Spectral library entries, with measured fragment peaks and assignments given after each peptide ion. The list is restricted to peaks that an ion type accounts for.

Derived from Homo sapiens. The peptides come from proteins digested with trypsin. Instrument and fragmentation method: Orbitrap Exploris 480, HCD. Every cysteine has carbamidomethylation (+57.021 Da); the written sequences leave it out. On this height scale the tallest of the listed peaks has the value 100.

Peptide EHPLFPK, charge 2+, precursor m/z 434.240
```
pic 102.055 / 6 <a_1>
pic 110.071 / 57 <H immonium>
pic 120.081 / 26 <F immonium>
pic 129.102 / 23 <y_1-H2O>
pic 130.086 / 9 <y_1-NH3>
pic 147.113 / 24 <y_1>
pic 183.149 / 12 <internal PL-CO>
pic 211.145 / 39 <internal PL>
pic 226.155 / 18 <y_2-H2O>
pic 239.114 / 18 <a_2>
pic 244.166 / 100 <y_2>
pic 249.099 / 87 <b_2-H2O>
pic 267.109 / 80 <b_2>
pic 301.190 / 6 <y_5++>
pic 358.213 / 24 <internal PLF>
pic 369.720 / 10 <y_6++>
pic 391.236 / 34 <y_3>
pic 425.235 / 9 <parent-H2O++>
pic 459.235 / 10 <b_4-H2O>
pic 477.248 / 6 <b_4>
pic 504.320 / 6 <y_4>
pic 601.372 / 92 <y_5>
pic 606.304 / 7 <b_5-H2O>
```
Confidence in the match: firm